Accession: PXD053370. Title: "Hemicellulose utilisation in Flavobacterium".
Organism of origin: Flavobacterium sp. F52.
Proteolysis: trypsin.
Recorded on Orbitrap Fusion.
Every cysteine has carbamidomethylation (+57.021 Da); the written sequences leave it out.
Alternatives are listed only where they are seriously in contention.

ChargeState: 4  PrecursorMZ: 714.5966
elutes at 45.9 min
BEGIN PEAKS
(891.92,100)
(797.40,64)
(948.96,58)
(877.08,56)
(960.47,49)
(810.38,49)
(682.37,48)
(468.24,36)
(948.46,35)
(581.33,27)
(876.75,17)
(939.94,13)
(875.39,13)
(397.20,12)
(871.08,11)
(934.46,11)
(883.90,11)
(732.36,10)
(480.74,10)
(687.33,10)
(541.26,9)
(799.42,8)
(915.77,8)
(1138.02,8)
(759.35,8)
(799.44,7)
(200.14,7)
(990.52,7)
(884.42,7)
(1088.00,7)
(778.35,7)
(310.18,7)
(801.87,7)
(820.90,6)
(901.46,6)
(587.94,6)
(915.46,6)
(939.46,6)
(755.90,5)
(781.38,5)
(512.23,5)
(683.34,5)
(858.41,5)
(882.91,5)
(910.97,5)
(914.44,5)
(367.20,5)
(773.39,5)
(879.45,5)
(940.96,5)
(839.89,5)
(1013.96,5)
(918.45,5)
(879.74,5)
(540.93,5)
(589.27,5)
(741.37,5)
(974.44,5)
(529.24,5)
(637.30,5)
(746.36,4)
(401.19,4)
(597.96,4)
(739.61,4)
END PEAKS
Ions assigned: 200.14: a2; 397.20: y3; 468.24: y4; 480.74: y8^2; 581.33: y5; 682.37: y6; 683.34: y11^2; 687.33: b12-H2O^2; 797.40: y7; 801.87: b14-NH3^2; 810.38: b14^2; 876.75: y22^3; 882.91: b15-H2O^2; 891.92: b15^2; 914.44: y23^3; 939.46: b16-H2O^2; 939.94: b16-NH3^2; 948.46: b16^2; 948.96: b16^2 13C; 960.47: y8; 1138.02: b19^2
Likeliest peptide: NLGDSQKEFDRTVEYIYDTIASYK
Posterior probability: 0.99
Mods: none; Formula: C127H191N31O44; Calculated mass: 2854.3661 Da; Precursor mass error: -3.1 ppm; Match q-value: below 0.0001